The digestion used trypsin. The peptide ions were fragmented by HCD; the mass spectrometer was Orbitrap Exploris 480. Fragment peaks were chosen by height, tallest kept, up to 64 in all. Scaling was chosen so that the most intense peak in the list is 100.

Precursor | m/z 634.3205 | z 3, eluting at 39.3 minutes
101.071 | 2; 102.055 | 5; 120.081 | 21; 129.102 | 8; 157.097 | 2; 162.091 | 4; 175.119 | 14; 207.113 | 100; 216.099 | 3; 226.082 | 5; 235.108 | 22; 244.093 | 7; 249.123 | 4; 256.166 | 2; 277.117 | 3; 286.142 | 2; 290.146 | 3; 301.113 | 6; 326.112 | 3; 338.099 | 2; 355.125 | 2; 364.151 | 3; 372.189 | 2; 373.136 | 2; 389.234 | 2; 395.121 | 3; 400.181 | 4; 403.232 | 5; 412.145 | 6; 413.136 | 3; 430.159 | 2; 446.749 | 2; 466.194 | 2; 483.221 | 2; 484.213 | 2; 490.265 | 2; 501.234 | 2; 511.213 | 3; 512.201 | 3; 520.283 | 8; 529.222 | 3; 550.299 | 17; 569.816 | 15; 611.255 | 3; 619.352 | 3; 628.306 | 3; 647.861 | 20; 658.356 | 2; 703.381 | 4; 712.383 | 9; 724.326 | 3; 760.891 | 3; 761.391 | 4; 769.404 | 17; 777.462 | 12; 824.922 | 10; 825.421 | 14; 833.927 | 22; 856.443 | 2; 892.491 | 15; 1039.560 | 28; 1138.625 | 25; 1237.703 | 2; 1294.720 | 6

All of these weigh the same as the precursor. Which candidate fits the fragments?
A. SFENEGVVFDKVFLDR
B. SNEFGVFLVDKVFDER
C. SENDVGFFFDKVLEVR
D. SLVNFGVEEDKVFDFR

Answer: A
Matching b and y ions: 21 for A, 2 for B, 2 for C and 1 for D.

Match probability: 0.99
Fragment annotation: a2 at 207.113; y8 at 1039.560; y9 at 1138.625; y14(2+) at 833.927; b2 at 235.108; immonium F at 120.081; y11(2+) at 647.861; y4 at 550.299; y13(2+) at 769.404; y9(2+) at 569.816; y7 at 892.491; y1 at 175.119; y14-NH3(2+) at 825.421; y6 at 777.462; y14-H2O(2+) at 824.922; y12(2+) at 712.383; y8(2+) at 520.283; int. GV-CO at 129.102; int. EN at 244.093; int. NEG at 301.113; y11 at 1294.720; int. EN-H2O at 226.082; y3 at 403.232; immonium E at 102.055; int. NEGV at 400.181; y12-H2O(2+) at 703.381; int. FE-CO at 249.123; y13-NH3(2+) M+1 at 761.391; b3 at 364.151; y13-NH3(2+) at 760.891; y2 at 290.146; y10(2+) at 619.352; int. FE at 277.117; int. EN-CO at 216.099; y6(2+) at 389.234; y7(2+) at 446.749; int. GVV at 256.166; y10 at 1237.703; int. ENE-H2O at 355.125; int. EGV at 286.142; int. ENE at 373.136; int. GV at 157.097; int. VFDK at 490.265; int. ENEG at 430.159